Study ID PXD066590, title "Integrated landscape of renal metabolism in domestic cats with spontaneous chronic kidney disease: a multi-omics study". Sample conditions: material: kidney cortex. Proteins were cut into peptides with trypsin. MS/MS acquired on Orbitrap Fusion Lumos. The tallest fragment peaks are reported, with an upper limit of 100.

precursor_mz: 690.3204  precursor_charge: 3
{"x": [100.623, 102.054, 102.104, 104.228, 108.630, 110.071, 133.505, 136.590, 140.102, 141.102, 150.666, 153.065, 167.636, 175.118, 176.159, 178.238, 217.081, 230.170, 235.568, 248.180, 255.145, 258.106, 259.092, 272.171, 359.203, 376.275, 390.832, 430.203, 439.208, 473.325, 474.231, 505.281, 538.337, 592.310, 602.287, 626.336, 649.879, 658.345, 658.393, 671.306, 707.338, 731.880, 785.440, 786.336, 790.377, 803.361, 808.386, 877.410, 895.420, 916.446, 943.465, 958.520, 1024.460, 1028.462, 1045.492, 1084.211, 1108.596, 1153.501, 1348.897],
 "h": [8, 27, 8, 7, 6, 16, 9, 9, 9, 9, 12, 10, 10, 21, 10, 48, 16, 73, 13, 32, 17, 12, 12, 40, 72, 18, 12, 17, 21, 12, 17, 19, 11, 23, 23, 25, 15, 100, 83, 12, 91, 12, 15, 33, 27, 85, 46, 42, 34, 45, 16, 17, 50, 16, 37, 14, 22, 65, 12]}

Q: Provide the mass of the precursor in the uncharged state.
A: 2067.939 Da, calculated as (m/z − 1.00728) × 3.

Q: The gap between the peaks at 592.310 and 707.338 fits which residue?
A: The observed gap, 115.028, agrees with the residue mass of aspartate (D), 115.027.

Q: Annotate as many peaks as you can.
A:
| m/z | ion |
|---|---|
| 175.12 | y1 |
| 272.17 | y2 |
| 136.59 | y2²⁺ |
| 359.20 | y3 |
| 474.23 | y4 |
| 602.29 | y5 |
| 803.36 | y7 |
| 916.45 | y8 |
| 1045.49 | y9 |
| 505.28 | b3 |
| 592.31 | b4 |
| 707.34 | b5 |
| 808.39 | b6 |
| 895.42 | b7 |
| 1024.46 | b8 |
| 1153.50 | b9 |
| 255.15 | y2-NH3 |
| 671.31 | y6-H2O |
| 786.34 | y7-NH3 |
| 1028.46 | y9-NH3 |
| 790.38 | b6-H2O |
| 877.41 | b7-H2O |
| 217.08 | int(DT) |
| 259.09 | int(EE) |
| 102.05 | Imm-E |
| 230.17 | whole tag |

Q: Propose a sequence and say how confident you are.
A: (tmt)-STSSDTSEELNSQDSPR (99%)